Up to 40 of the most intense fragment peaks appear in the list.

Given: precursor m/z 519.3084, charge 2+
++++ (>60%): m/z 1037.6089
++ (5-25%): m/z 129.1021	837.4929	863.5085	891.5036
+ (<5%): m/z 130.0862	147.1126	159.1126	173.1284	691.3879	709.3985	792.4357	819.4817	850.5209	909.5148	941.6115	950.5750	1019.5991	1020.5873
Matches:
1) SLKSRGYVK (99%)
Mods: none
Formula: C46H80N14O13
Calculated mass: 1036.6029 Da
Precursor error: -0.7 ppm
From protein: Small ribosomal subunit protein eS10 (RPS10, P46783)
Residues: 51-59
Protein's organism: Homo sapiens
Neutral mass: 1036.602 Da
Matched peaks: 129.1021 = y1-H2O | 130.0862 = y1-NH3 | 147.1126 = y1 | 173.1284 = a2 | 691.3879 = y6-H2O | 709.3985 = y6 | 792.4357 = b7 | 819.4817 = y7-H2O | 837.4929 = y7 | 863.5085 = a8 | 891.5036 = b8 | 950.5750 = y8 | 1037.6089 = parent

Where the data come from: The biological source of the sample is Homo sapiens. The peptides went into the measurement without being digested by a protease. For these measurements the instrument was Orbitrap Fusion Lumos.